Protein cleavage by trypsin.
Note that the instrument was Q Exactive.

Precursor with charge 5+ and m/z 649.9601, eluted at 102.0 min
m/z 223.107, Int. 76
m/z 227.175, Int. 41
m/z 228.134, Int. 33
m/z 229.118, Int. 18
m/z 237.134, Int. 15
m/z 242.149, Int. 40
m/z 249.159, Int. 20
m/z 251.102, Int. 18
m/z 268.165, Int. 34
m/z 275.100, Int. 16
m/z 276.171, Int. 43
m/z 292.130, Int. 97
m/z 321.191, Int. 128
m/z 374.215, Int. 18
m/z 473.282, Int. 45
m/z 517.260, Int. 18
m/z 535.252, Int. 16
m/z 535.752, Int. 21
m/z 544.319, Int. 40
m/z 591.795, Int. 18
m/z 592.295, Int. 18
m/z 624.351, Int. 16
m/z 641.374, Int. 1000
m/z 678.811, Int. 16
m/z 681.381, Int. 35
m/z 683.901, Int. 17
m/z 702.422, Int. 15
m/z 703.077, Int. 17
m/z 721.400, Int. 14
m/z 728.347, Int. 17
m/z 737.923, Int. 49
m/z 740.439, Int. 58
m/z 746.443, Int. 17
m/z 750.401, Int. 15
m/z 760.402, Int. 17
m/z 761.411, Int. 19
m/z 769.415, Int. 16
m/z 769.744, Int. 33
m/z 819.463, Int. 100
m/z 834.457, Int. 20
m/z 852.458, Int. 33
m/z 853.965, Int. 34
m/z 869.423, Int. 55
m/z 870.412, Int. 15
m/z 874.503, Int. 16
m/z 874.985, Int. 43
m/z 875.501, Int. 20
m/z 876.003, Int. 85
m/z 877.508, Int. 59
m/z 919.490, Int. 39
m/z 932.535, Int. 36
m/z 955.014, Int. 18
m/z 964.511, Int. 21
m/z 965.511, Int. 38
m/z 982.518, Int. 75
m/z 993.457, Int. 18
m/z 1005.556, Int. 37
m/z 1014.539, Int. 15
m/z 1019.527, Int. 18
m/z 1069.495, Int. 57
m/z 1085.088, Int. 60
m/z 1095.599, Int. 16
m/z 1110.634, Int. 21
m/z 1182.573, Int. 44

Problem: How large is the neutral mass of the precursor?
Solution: The value is 3244.764 Da, the product of (m/z − 1.00728) and 5.

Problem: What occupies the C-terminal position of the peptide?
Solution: Arginine, symbol R.

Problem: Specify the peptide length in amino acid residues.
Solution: The peptide is 29 residues long.

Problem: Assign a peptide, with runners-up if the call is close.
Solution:
#1 SLYQFKSDTAGALLLYLKDIQHVPAVQAR | 0.99

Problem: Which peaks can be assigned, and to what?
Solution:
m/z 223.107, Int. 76 none
m/z 227.175, Int. 41 internal-LL
m/z 228.134, Int. 33 internal-VQ
m/z 229.118, Int. 18 internal-DI
m/z 237.134, Int. 15 internal-HV
m/z 242.149, Int. 40 internal-IQ
m/z 249.159, Int. 20 none
m/z 251.102, Int. 18 none
m/z 268.165, Int. 34 internal-VPA
m/z 275.100, Int. 16 none
m/z 276.171, Int. 43 internal-FK
m/z 292.130, Int. 97 internal-YQ
m/z 321.191, Int. 128 y6^2
m/z 374.215, Int. 18 y3
m/z 473.282, Int. 45 y4
m/z 517.260, Int. 18 none
m/z 535.252, Int. 16 none
m/z 535.752, Int. 21 b9^2
m/z 544.319, Int. 40 y5
m/z 591.795, Int. 18 none
m/z 592.295, Int. 18 none
m/z 624.351, Int. 16 y6-NH3
m/z 641.374, Int. 1000 y6
m/z 678.811, Int. 16 none
m/z 681.381, Int. 35 y12^2
m/z 683.901, Int. 17 none
m/z 702.422, Int. 15 y19^3
m/z 703.077, Int. 17 none
m/z 721.400, Int. 14 none
m/z 728.347, Int. 17 none
m/z 737.923, Int. 49 y13^2
m/z 740.439, Int. 58 y7
m/z 746.443, Int. 17 none
m/z 750.401, Int. 15 none
m/z 760.402, Int. 17 none
m/z 761.411, Int. 19 none
m/z 769.415, Int. 16 none
m/z 769.744, Int. 33 none
m/z 819.463, Int. 100 y14^2
m/z 834.457, Int. 20 none
m/z 852.458, Int. 33 none
m/z 853.965, Int. 34 none
m/z 869.423, Int. 55 none
m/z 870.412, Int. 15 none
m/z 874.503, Int. 16 none
m/z 874.985, Int. 43 none
m/z 875.501, Int. 20 none
m/z 876.003, Int. 85 y15^2
m/z 877.508, Int. 59 y8
m/z 919.490, Int. 39 none
m/z 932.535, Int. 36 y16^2
m/z 955.014, Int. 18 none
m/z 964.511, Int. 21 none
m/z 965.511, Int. 38 none
m/z 982.518, Int. 75 none
m/z 993.457, Int. 18 none
m/z 1005.556, Int. 37 y9
m/z 1014.539, Int. 15 none
m/z 1019.527, Int. 18 none
m/z 1069.495, Int. 57 none
m/z 1085.088, Int. 60 none
m/z 1095.599, Int. 16 none
m/z 1110.634, Int. 21 none
m/z 1182.573, Int. 44 none

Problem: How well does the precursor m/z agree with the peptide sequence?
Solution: +1.0 ppm, based on a calculated m/z of 649.9594.

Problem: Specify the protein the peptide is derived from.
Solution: ABC3 transporter permease C-terminal domain-containing protein (MXAN_2428, Q1D9M5), residues 208 to 236.

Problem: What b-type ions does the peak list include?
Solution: b9.

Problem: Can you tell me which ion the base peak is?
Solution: It is y6 at m/z 641.374: the last 6 residues (PAVQAR), charge 1+.